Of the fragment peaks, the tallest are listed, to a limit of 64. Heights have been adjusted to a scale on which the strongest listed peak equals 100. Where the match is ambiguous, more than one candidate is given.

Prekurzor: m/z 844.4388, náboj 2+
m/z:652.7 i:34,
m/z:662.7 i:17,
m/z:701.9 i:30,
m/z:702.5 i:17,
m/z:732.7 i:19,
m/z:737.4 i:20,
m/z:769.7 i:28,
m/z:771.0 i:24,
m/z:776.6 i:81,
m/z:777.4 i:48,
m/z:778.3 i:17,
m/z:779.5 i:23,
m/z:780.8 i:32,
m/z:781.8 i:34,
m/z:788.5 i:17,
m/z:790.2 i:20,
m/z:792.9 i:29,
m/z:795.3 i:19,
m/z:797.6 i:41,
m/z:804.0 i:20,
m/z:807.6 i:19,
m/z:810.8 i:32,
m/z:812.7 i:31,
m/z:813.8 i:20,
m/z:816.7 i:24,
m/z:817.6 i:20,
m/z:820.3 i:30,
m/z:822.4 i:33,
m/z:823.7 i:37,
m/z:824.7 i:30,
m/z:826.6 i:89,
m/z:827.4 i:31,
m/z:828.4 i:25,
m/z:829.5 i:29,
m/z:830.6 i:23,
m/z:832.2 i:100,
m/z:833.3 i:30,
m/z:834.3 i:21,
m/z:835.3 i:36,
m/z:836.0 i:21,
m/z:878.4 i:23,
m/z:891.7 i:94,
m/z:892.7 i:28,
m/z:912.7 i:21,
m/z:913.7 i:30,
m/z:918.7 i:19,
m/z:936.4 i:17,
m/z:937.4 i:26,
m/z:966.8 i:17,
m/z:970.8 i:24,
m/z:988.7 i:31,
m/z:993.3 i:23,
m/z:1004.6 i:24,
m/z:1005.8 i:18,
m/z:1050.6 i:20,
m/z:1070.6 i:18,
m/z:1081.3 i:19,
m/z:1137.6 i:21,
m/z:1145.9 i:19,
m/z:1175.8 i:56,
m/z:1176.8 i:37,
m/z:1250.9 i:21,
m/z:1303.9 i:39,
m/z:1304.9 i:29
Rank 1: DVAVQGNIDPGALFGSK 99%
Modifications: none | Molecular formula: C74H118N20O25 | Monoisotopic mass: 1686.8577 Da | Mass error: +3.2 ppm | Intensity explained: 30%
Identified fragments: 652.7 y13(2+), 776.6 y8, 779.5 b8-18, 797.6 b8, 835.3 parent-18(2+), 891.7 y9, 892.7 y9 M+1, 912.7 b9, 1004.6 y10, 1005.8 y10 M+1, 1175.8 y12, 1176.8 y12 M+1, 1250.9 b13, 1303.9 y13, 1304.9 y13 M+1

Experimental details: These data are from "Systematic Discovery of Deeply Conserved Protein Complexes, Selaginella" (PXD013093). Sample: Selaginella moellendorffii. Recorded for this sample: run type: fraction series; material: green tissue; extract: native protein extract, size exclusion chromatography; fraction: SEC fraction 12. The proteins underwent trypsin digestion. Instrument for these spectra: Orbitrap Fusion Lumos. Fragment masses are of low resolution, good to about 0.5 m/z.